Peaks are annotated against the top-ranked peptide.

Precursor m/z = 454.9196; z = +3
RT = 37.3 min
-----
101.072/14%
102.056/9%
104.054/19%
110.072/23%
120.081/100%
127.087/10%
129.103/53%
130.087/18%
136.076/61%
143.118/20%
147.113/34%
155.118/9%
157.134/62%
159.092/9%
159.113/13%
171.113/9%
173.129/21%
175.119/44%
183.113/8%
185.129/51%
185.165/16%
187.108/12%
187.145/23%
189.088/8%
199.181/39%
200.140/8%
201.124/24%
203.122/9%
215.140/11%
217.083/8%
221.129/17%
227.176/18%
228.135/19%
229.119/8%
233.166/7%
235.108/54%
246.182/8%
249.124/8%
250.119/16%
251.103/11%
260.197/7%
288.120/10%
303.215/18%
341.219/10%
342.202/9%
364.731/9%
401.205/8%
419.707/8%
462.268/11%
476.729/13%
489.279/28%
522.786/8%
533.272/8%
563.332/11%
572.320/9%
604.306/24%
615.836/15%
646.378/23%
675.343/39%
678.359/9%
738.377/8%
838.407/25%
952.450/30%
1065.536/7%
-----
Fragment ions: 175.119 = y1+ +R, 303.215 = y2+ +K, 489.279 = y4+ +GE, 604.306 = y5+ +D, 675.343 = y6+ +A, 838.407 = y7+ +Y, 419.707 = y7++, 952.450 = y8+ +N, 476.729 = y8++, 1065.536 = y9+ +L, 533.272 = y9++, 185.129 = b2+ +IA, 157.134 = a2+, 341.219 = internal-LLN, 102.056 = immonium E, 136.076 = immonium Y
Candidate: IALLNYADGEKR
Reliability: 99%
Mods: none; Molecular formula: C60H99N17O19; Theoretical neutral mass: 1361.7303 Da; Precursor error: +4.9 ppm; Explained intensity: 35%; Cleavages seen: 9 of 11; Neutral mass: 1361.737 Da

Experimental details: Digestion enzyme: trypsin. Peptides were fragmented with HCD and the spectra were recorded on Q Exactive HF.